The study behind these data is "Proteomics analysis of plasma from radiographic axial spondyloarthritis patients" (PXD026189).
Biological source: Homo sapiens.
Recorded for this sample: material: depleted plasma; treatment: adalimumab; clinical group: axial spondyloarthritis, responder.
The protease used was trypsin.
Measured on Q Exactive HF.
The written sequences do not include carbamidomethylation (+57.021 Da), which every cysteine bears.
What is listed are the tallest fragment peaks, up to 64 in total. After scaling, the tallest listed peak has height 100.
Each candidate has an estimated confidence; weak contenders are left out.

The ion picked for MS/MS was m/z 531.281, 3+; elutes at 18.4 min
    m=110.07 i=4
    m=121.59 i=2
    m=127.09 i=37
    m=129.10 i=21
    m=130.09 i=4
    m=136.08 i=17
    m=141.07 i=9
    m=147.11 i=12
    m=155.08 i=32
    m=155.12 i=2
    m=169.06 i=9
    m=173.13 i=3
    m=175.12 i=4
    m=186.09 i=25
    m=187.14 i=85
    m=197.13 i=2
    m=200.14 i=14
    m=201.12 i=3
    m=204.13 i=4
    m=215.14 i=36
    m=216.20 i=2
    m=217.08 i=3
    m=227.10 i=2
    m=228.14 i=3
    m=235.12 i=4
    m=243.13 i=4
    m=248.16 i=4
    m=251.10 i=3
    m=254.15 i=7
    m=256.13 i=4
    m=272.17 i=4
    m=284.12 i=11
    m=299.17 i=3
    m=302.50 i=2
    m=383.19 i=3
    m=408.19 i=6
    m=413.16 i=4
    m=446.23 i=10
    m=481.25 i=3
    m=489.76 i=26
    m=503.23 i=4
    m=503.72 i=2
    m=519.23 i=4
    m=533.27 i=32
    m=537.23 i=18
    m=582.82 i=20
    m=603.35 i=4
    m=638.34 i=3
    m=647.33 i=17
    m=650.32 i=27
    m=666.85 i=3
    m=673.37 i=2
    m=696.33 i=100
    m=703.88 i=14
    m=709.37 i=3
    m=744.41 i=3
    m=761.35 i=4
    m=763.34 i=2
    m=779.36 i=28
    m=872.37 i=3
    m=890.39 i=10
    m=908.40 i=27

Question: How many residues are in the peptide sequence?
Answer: The peptide is 15 residues long.

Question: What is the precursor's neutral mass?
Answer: 1590.821 Da, calculated as (m/z − 1.00728) × 3.

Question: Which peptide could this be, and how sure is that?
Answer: ANLQ[Deamidated]SVPHASASRPR [very strong]

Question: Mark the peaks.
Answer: 489.76 is y9(2+); 186.09 is b2; 582.82 is y11(2+); 647.33 is y12(2+); 703.88 is y13(2+); 169.06 is b2-17; 175.12 is y1; 272.17 is y2; 110.07 is immonium H; 744.41 is y7; 481.25 is y9-17(2+); 299.17 is b3; 638.34 is y12-18(2+); 673.37 is y6

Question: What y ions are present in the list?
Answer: y1, y2, y6, y7, y9, y11, y12 and y13.

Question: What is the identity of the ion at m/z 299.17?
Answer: The annotation at m/z 299.17 is b3, which stands for the first 3 residues (ANL), charge 1+.

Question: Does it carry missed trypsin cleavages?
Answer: None were missed.